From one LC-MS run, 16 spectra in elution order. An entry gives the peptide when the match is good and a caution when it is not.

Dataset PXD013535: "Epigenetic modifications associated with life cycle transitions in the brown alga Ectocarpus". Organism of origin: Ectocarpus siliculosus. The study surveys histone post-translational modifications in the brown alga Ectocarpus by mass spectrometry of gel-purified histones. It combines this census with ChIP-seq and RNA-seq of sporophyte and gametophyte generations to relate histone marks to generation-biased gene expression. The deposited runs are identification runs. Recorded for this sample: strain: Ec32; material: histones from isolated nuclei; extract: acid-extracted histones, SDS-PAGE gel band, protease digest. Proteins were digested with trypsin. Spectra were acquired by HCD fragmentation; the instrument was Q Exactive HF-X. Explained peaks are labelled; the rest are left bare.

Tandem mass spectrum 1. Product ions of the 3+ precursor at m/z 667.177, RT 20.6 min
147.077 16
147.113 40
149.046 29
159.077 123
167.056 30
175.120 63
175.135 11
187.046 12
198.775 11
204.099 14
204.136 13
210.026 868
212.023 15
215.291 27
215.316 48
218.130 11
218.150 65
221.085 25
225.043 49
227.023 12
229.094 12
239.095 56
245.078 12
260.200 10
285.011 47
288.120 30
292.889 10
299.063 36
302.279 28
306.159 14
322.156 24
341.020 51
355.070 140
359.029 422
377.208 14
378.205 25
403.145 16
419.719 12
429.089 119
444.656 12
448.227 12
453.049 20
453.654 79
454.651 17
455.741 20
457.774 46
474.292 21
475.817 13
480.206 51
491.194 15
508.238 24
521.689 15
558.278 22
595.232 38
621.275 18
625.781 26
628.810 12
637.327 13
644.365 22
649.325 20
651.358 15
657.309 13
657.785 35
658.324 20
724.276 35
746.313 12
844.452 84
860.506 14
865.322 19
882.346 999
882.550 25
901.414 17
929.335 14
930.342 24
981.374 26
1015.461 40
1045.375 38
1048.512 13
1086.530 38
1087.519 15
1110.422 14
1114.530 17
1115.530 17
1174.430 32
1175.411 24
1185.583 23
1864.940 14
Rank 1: unknown
Observed mass: 1998.509 Da

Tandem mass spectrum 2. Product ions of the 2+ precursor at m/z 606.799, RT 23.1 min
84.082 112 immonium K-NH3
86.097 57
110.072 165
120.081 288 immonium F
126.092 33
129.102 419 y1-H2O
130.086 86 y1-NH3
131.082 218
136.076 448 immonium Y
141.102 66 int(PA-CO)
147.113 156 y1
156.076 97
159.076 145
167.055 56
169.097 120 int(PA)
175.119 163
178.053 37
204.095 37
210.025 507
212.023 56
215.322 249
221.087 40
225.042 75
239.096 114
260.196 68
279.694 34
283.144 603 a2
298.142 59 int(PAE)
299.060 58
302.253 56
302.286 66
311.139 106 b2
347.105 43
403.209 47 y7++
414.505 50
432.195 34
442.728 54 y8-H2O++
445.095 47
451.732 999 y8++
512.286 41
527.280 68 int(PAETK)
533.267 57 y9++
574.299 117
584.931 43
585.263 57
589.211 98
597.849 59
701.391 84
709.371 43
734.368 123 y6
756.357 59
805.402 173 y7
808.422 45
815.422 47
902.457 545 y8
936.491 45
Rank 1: FYPAETKNDK
Confidence: 0.80
Observed mass: 1211.583 Da

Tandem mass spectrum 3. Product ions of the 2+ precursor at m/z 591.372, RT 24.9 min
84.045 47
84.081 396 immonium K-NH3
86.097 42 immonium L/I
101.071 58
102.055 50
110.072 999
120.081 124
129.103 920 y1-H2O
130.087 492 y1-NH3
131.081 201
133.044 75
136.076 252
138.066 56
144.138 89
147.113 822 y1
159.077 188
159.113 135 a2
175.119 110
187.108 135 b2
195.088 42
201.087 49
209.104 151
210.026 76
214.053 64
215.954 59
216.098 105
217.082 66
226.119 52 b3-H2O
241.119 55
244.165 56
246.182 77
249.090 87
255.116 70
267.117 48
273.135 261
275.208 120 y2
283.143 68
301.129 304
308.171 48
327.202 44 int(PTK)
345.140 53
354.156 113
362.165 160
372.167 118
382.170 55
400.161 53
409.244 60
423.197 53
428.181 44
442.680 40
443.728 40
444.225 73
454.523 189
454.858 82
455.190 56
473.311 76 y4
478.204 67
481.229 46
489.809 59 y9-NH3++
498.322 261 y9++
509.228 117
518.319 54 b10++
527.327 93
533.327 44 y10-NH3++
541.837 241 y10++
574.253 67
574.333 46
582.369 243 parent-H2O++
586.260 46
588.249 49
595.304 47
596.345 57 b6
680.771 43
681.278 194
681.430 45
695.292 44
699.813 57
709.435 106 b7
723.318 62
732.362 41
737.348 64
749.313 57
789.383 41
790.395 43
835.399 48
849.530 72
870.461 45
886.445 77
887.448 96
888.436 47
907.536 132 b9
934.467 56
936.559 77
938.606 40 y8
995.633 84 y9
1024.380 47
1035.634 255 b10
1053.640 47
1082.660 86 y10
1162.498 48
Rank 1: VSGPVRLPTKK
Confidence: 0.85
Bonds covered: 7 of 10 | Protein's organism: Ectocarpus siliculosus | Observed mass: 1180.729 Da

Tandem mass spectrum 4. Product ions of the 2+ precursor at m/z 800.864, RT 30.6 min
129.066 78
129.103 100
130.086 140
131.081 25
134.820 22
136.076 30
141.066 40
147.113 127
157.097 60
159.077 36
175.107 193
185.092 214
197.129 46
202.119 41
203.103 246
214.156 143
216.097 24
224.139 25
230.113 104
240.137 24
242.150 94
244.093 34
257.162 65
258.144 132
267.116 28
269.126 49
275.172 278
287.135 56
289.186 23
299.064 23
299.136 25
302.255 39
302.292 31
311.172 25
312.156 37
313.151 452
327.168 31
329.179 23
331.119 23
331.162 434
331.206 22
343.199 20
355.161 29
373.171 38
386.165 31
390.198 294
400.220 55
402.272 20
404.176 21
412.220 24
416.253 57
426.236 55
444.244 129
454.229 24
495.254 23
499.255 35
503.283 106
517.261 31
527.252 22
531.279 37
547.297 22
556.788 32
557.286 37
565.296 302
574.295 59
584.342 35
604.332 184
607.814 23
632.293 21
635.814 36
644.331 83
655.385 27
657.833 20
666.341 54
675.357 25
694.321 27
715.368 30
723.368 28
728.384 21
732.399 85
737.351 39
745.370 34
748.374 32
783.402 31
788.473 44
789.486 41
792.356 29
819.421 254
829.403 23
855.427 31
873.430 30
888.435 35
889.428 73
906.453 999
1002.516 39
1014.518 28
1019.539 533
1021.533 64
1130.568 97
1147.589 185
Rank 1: not identified
Observed mass: 1599.713 Da

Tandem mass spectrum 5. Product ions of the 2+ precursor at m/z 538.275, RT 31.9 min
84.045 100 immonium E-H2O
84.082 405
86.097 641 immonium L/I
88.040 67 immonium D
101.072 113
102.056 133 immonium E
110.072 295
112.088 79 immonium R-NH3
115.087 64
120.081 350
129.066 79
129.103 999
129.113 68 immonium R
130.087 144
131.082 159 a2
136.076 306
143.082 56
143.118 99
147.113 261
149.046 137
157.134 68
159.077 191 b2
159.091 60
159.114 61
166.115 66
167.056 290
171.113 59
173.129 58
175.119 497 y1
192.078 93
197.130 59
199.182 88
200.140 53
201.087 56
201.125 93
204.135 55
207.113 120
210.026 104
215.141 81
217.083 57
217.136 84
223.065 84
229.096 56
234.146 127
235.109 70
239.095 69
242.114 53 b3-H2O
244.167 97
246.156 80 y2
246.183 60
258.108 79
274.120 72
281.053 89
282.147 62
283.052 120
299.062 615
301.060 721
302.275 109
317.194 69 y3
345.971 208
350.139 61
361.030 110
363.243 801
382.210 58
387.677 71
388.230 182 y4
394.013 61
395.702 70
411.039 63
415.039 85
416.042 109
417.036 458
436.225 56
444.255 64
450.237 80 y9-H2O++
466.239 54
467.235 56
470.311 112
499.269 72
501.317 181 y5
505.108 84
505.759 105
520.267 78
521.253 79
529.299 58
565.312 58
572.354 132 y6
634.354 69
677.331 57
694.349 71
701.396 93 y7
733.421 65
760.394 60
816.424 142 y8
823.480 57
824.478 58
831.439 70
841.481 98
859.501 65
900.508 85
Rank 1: ASTDEALAAAR
Confidence: 0.99
Bonds covered: 9 of 10 | Protein's organism: Ectocarpus siliculosus | Observed mass: 1074.535 Da

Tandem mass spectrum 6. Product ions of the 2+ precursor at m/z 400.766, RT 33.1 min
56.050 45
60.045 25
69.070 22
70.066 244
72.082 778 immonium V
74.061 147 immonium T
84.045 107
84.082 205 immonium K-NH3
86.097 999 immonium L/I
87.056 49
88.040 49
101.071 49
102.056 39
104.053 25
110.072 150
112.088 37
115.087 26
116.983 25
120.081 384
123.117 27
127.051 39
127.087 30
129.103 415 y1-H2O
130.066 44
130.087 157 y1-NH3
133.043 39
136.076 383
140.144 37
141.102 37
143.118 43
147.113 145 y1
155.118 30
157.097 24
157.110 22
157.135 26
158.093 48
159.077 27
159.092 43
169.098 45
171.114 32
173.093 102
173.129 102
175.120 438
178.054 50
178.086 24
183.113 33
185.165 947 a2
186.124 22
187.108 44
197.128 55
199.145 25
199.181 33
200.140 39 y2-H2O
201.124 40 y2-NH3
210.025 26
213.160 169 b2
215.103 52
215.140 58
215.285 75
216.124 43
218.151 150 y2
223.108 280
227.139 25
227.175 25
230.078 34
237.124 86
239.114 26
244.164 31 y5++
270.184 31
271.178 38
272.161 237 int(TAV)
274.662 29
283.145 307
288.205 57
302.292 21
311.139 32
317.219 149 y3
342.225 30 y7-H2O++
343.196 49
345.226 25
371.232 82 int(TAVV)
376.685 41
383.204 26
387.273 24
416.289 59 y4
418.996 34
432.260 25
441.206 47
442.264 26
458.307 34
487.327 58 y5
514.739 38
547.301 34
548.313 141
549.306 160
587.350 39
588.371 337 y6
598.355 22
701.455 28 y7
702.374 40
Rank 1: VITAVVAK
Confidence: 0.95
Bonds covered: 7 of 7 | Protein's organism: Ectocarpus siliculosus | Observed mass: 799.517 Da

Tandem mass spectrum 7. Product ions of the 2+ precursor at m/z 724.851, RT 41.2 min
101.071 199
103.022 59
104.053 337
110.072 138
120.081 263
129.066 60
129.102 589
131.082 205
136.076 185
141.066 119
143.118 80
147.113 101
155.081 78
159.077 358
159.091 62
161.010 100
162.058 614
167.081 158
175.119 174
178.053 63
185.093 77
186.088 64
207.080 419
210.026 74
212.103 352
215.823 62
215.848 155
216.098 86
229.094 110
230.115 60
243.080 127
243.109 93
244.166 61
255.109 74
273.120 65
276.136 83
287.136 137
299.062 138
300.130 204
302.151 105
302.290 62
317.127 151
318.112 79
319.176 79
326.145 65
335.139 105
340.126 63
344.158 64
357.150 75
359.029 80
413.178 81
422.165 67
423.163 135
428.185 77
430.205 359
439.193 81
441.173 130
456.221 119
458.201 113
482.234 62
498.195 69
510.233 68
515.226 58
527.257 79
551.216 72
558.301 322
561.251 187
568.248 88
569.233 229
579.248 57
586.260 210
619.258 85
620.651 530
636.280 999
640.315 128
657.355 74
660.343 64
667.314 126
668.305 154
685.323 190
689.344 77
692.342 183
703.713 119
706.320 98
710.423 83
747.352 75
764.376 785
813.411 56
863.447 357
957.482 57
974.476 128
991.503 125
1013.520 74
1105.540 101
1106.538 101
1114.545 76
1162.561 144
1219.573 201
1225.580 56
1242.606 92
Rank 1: no confident match
Observed mass: 1447.687 Da

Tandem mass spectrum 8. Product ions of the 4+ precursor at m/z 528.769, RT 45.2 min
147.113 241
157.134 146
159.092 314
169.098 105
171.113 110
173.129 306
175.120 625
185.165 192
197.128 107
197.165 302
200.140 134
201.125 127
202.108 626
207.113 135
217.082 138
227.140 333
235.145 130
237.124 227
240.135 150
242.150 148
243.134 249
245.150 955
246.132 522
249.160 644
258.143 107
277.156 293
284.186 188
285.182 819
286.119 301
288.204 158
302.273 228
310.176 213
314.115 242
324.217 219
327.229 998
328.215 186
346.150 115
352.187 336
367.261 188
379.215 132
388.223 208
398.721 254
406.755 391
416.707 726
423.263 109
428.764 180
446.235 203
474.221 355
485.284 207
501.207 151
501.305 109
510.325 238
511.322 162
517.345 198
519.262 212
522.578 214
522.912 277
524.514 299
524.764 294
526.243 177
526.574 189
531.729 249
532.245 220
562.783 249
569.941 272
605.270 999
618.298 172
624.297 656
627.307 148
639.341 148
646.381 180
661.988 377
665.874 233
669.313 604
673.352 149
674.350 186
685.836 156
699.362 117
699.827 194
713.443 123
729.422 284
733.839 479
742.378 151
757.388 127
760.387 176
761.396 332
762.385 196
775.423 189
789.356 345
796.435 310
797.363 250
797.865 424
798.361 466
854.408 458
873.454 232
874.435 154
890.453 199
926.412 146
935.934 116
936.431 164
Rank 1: unknown
Observed mass: 2111.047 Da

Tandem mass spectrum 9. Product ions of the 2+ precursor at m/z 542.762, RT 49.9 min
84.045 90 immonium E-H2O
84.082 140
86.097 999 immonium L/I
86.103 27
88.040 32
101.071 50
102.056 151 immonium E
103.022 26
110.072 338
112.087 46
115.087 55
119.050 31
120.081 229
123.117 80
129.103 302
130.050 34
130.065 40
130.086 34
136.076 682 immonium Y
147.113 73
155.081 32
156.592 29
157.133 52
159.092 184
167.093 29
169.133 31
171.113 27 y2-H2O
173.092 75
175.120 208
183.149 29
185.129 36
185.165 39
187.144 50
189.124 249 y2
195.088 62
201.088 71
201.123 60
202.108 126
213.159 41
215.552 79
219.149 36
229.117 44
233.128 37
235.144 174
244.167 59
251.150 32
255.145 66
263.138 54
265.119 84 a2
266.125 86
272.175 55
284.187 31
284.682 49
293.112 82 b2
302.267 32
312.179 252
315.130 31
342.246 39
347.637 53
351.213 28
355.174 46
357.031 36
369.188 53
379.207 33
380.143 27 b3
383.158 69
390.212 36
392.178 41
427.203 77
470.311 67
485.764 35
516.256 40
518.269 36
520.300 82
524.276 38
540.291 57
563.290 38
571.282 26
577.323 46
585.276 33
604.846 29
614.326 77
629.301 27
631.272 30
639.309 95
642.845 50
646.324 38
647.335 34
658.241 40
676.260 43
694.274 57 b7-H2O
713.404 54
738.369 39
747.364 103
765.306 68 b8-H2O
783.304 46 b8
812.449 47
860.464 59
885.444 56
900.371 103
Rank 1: YESSSASALVA
Confidence: 0.35
Observed mass: 1083.509 Da
Apparently also in the isolation window: YVEVKHGRIAMLAIAGHLTQQNTR/5 at m/z 542.10, with y1 = 175.120, b2 = 263.138, y3 = 390.212, y4 = 518.269, y5 = 646.324, y7 = 860.464

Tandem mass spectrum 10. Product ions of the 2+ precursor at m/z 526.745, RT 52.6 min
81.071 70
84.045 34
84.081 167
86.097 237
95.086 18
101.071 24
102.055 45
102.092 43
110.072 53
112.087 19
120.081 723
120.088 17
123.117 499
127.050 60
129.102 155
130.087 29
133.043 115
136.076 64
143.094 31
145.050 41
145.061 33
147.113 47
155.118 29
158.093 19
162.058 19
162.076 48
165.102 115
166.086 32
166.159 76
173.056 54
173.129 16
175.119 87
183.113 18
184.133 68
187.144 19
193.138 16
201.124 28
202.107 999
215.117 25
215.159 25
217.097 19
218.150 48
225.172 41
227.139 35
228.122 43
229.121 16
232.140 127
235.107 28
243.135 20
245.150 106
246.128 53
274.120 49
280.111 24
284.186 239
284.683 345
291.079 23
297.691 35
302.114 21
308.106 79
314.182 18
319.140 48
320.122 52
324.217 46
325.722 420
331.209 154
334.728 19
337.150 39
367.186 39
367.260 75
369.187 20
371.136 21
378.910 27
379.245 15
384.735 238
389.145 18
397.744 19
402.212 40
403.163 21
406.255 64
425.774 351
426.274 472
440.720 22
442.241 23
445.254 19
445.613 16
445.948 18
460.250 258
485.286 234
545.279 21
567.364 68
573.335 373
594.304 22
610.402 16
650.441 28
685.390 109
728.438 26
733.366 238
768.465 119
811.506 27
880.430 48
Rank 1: no peptide assigned
Observed mass: 1051.475 Da

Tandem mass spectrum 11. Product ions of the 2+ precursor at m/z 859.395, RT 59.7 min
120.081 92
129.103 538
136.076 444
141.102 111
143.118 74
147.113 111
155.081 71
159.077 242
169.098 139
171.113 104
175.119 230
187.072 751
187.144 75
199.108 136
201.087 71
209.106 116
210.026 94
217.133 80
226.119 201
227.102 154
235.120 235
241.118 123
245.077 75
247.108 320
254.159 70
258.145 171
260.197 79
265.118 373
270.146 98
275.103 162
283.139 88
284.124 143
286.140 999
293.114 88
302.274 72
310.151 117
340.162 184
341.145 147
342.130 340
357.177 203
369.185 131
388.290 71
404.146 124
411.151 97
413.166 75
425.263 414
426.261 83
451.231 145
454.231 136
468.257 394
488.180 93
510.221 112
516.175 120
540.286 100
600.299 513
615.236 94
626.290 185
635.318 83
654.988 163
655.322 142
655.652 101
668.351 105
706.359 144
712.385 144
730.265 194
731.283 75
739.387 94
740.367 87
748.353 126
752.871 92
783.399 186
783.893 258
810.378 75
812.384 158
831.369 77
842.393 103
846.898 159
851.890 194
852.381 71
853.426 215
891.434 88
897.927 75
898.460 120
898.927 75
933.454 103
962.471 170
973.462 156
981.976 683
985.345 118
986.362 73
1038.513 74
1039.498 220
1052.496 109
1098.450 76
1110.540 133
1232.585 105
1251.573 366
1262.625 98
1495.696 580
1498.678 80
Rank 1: no confident match
Observed mass: 1716.775 Da

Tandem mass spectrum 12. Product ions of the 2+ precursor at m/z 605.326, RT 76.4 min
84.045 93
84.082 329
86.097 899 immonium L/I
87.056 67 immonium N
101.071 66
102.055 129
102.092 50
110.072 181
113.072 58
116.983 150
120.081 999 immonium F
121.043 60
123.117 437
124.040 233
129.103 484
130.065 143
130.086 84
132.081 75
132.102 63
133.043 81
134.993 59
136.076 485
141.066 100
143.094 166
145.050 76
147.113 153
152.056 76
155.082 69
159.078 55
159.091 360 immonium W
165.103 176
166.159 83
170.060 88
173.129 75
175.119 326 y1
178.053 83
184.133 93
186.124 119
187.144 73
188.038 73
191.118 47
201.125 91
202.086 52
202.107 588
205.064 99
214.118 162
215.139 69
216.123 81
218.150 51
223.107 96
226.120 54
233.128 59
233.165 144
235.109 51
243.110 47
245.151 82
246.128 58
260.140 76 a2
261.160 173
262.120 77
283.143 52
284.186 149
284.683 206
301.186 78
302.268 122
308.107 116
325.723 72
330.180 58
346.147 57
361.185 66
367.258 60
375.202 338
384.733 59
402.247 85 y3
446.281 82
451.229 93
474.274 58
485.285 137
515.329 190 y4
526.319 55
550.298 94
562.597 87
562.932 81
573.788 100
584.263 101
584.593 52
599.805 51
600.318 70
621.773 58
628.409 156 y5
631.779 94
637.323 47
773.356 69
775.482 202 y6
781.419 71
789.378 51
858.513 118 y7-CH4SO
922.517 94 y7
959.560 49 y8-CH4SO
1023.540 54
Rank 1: WTM[Oxidation]FILNIR
Confidence: 0.90
Bonds covered: 6 of 8 | Protein's organism: Ectocarpus siliculosus | Observed mass: 1208.637 Da

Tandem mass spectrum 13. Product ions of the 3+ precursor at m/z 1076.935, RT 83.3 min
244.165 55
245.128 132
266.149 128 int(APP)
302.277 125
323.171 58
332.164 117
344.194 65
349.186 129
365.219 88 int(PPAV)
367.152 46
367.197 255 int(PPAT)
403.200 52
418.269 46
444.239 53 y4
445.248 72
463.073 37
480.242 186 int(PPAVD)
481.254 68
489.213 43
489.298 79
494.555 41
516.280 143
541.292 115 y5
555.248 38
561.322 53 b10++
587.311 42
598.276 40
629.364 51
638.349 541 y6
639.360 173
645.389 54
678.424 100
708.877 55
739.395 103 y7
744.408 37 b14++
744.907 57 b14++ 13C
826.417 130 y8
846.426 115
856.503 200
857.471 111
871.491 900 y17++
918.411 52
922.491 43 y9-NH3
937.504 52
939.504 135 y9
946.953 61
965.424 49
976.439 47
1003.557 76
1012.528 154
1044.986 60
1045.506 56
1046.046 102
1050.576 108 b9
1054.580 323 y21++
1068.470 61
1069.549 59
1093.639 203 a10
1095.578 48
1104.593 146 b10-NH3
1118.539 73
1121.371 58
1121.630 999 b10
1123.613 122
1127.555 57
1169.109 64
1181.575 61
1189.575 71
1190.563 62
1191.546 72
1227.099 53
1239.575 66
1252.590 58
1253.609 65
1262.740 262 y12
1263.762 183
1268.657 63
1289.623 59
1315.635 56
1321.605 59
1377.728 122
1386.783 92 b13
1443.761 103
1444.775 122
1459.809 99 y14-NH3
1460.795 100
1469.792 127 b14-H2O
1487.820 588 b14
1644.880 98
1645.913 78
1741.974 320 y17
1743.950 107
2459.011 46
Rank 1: IQRLPEELAAPPATPPAVDPLLLSTPPPAEK
Confidence: 0.90
Bonds covered: 11 of 30 | Protein's organism: Ectocarpus siliculosus | Observed mass: 3227.783 Da

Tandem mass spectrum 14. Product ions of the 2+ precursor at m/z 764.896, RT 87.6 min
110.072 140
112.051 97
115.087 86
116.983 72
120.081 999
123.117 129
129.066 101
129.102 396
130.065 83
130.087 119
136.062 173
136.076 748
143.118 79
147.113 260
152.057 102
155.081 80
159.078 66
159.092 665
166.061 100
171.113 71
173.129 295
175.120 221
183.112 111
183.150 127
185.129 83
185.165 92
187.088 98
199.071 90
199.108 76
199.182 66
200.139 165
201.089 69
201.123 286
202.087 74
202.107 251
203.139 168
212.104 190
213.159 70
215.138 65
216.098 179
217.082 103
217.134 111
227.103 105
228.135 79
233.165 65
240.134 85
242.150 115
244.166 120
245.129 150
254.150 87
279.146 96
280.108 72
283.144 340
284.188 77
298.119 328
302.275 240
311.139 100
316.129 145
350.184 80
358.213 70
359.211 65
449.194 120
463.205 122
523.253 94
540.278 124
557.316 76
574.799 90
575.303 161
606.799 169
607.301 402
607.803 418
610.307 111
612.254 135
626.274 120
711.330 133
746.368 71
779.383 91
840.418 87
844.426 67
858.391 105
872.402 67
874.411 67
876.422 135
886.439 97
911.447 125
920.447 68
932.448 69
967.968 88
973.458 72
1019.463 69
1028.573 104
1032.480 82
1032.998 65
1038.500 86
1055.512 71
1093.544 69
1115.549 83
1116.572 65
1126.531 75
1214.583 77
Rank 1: no confident match
Observed mass: 1527.777 Da

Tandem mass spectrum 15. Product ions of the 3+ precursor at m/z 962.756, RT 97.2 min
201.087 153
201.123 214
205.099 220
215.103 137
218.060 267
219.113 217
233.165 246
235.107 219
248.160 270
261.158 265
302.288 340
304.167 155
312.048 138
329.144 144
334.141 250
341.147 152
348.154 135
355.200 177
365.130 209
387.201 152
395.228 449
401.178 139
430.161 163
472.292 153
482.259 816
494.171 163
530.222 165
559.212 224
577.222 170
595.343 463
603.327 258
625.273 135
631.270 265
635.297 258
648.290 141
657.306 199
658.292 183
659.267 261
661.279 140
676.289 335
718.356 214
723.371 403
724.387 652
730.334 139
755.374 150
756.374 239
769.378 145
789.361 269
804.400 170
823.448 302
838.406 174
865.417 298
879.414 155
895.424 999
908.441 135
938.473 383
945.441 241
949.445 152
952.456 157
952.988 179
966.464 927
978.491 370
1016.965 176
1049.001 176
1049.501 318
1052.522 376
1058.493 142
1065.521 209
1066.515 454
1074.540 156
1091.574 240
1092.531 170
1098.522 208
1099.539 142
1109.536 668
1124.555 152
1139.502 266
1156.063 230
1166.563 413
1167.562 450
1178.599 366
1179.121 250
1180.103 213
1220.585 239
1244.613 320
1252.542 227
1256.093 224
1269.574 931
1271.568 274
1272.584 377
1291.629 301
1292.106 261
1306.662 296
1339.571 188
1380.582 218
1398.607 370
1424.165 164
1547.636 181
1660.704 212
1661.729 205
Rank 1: unassigned
Observed mass: 2885.246 Da

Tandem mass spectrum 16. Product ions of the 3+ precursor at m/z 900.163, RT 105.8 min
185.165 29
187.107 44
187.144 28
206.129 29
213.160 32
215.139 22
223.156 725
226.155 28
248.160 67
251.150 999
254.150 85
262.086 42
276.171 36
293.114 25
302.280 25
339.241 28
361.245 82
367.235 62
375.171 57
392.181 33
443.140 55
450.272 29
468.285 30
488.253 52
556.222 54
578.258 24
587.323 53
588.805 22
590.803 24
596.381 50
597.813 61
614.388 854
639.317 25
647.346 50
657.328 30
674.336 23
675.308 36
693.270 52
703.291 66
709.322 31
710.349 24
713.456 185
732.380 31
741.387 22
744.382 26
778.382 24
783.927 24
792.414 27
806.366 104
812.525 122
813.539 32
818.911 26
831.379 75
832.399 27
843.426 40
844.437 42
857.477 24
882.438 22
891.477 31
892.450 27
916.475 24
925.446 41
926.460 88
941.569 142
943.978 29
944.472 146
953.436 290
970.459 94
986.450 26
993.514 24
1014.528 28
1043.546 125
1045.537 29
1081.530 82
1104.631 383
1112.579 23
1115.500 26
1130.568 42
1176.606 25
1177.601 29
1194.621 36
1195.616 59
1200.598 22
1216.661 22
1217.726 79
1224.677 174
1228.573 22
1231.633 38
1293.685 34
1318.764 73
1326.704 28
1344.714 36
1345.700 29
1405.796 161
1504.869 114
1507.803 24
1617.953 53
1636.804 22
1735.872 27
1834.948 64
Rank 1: no reliable match
Observed mass: 2697.467 Da